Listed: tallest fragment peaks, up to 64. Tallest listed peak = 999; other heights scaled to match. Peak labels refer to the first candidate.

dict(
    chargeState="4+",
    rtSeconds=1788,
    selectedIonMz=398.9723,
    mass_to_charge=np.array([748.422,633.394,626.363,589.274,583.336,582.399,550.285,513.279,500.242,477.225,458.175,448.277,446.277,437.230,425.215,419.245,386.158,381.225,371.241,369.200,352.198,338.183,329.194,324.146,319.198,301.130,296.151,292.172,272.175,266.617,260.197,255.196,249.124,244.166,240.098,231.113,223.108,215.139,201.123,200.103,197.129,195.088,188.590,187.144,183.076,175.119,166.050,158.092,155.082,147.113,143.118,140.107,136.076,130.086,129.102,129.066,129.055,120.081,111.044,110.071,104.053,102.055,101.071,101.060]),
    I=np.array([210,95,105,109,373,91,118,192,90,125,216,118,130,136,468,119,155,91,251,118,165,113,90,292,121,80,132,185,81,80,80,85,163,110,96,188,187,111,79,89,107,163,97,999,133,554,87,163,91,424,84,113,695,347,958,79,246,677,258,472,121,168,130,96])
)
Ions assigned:
- y1 +K, 147.113
- y4 +TTV, 448.277
- y6 +GK, 633.394
- y7 +D, 748.422
- b2 +AQ, 200.103
- y1-H2O, 129.102
- y1-NH3, 130.086
- b2-NH3, 183.076
- Imm-Q, 101.071
- Imm-E, 102.055
- Imm-F, 120.081
Plausible peptides:
#1 AQFEQLKDGKTTVK, 90%
Modified residues: none; Intensity explained: 26%; Bond coverage: 5 of 13; Precursor neutral mass: 1591.860 Da; Residues the ladder does not order: A1-Q2, F3-K7, G9-K10, T11-V13

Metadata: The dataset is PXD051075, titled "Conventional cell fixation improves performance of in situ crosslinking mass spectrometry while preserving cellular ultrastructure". The study covers Escherichia coli and Homo sapiens. The sample: strain: A549; material: cells; treatment: no fixation; dose: 1 mM labeling reagent; time: 30 min labeling; medium: Ham's F-12K with 10% FBS. The digestion used trypsin. The instrument was Orbitrap Eclipse, and the fragmentation method was HCD.